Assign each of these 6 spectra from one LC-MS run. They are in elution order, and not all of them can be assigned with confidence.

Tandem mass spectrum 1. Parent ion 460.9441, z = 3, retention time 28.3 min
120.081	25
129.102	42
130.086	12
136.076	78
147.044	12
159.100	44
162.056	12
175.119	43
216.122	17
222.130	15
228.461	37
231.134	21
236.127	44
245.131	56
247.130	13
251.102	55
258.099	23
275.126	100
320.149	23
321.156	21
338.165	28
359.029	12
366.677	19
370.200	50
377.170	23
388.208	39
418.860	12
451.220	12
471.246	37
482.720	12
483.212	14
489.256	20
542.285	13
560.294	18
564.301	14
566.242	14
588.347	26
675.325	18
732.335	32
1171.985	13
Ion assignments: y1 at 175.12 | y3^2+ at 159.10 | y6 at 588.35 | b5-NH3 at 564.30
Rank 1: RRPNGVITGLAAR
Confidence: strong
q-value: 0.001 | Protein: UAP56-interacting factor (FYTTD1, Q96QD9) | Protein positions: 96-108 | Organism: Homo sapiens | Residues the ladder does not order: R1-I7, T8-L10

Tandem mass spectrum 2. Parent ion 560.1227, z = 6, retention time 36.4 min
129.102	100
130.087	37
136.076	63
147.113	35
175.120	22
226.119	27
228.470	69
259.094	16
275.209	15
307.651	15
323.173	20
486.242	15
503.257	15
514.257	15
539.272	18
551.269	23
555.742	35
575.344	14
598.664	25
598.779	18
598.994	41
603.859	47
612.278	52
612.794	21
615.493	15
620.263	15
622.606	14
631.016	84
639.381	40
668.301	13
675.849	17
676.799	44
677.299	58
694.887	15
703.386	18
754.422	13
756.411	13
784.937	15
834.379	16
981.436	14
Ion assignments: y1 at 147.11 | y2 at 275.21 | y11^2+ at 575.34 | y12^2+ at 603.86 | y13^2+ at 639.38 | y15^2+ at 784.94 | y17^3+ at 598.66 | y18^3+ at 631.02 | b8 at 981.44 | b9^2+ at 555.74 | b10^2+ at 612.28 | b11^2+ at 676.80 | y1-H2O at 129.10 | y1-NH3 at 130.09 | y14-NH3^2+ at 694.89 | b7-H2O at 834.38 | b11-NH3^2+ at 668.30 | int(PQ) at 226.12 | int(EE) at 259.09 | int(PPQ) at 323.17 | imm. Y at 136.08 | y17^3+ isotope at 598.99 | b11^2+ isotope at 677.30
Rank 1: HQKEAEEEELEIPPQYQAGGSGIHRPVAKK
Confidence: strong
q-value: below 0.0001 | Protein: RRP12-like protein (RRP12, Q5JTH9) | Protein positions: 1197-1226 | Organism: Homo sapiens | Residues the ladder does not order: H1-E8, P14-Q15, Y16-Q17, G20-A28

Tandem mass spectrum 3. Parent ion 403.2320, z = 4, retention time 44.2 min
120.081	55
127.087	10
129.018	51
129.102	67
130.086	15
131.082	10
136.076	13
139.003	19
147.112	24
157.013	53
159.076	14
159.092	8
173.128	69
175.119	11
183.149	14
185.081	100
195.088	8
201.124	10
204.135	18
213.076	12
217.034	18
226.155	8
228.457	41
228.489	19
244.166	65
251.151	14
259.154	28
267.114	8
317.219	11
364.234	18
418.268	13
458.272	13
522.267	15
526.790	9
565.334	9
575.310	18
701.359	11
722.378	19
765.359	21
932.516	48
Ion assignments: y1 at 147.11 | y6 at 575.31 | y7 at 722.38 | y9 at 932.52 | b2 at 159.08 | y1-H2O at 129.10 | y1-NH3 at 130.09 | a2 at 131.08 | int(LLH) at 364.23 | imm. F at 120.08
Rank 1: TGGVLLHPIFGGGKEK
Confidence: strong
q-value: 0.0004 | Protein: Transcription initiation factor TFIID subunit 2 (TAF2, Q6P1X5) | Protein positions: 409-424 | Organism: Homo sapiens | Residues the ladder does not order: T1-G2, G3-H7, P8-I9, G11-E15

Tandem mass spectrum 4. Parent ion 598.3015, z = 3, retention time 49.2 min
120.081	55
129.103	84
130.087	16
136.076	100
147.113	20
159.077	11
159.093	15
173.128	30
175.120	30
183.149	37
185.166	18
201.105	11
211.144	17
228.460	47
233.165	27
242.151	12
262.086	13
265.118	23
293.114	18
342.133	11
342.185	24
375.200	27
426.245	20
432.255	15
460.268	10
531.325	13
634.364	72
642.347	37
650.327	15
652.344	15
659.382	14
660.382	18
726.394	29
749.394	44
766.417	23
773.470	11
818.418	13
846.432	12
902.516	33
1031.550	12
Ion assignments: y1 at 175.12 | y4 at 426.25 | y6 at 652.34 | y7 at 749.39 | y7^2+ at 375.20 | y14^2+ at 766.42 | b2 at 262.09
Rank 1: NM[Oxidation]SPDEIKIPPEPPGR
Confidence: strong
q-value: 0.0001 | Protein: SAP30-binding protein (SAP30BP, Q9UHR5) | Protein positions: 111-126 | Organism: Homo sapiens | Residues the ladder does not order: N1-M2, S3-I9, P11-E12, P13-G15

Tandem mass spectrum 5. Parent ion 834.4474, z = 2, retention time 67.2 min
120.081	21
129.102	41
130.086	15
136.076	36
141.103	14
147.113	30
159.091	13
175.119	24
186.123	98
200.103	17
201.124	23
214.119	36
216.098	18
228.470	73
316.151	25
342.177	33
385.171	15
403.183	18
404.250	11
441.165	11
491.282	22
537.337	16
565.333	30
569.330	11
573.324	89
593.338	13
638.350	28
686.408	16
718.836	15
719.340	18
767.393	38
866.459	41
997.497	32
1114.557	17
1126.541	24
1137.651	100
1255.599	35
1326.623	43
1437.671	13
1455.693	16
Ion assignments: y1 at 147.11 | y5 at 573.32 | y6 at 686.41 | y11 at 1137.65 | y11^2+ at 569.33 | b3 at 316.15 | b4 at 403.18 | y1-H2O at 129.10 | y1-NH3 at 130.09 | b4-H2O at 385.17 | int(PSGPLL) at 565.33
Rank 1: SDISQPSGPLLPELSK
Confidence: strong
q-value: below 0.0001 | Protein: Zinc finger protein 106 (ZNF106, Q9H2Y7) | Protein positions: 706-721 | Organism: Homo sapiens | Residues the ladder does not order: S1-I3, P6-L10, P12-S15
Apparently also in the isolation window: NVQAEEMVEFSSGLK (2+, m/z 834.40): b2 at 214.12 | b3 at 342.18 | y4 at 404.25 | y5 at 491.28 | y6 at 638.35 | y7 at 767.39 | y8 at 866.46 | y9 at 997.50 | y10 at 1126.54 | y12 at 1326.62

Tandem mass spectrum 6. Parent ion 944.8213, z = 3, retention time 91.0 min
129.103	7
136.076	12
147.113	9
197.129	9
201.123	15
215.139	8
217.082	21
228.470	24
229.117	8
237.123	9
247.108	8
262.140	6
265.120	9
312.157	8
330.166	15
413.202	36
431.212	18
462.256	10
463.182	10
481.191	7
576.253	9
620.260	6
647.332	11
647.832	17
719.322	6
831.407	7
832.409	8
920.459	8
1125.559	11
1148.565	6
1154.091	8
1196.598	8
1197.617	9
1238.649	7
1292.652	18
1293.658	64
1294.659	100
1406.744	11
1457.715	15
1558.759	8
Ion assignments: y1 at 147.11 | y22^2+ at 1238.65 | b2 at 229.12 | b12 at 1292.65 | y1-H2O at 129.10 | y23-H2O^2+ at 1293.66 | a2 at 201.12 | int(TVE-H2O) at 312.16 | int(TVE) at 330.17
Rank 1: DLQGLTVEHAIDSFREGETM[Oxidation]ILTLK
Confidence: weak

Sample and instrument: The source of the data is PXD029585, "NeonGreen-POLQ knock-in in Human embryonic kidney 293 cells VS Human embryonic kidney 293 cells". The origin of the sample is Homo sapiens. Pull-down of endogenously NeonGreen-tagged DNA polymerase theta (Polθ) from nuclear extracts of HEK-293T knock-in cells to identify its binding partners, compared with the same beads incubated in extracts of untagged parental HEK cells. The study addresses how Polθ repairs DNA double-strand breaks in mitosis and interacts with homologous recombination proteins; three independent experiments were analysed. Proteins were digested with trypsin. Instrument = Orbitrap Exploris 480; fragmentation = HCD.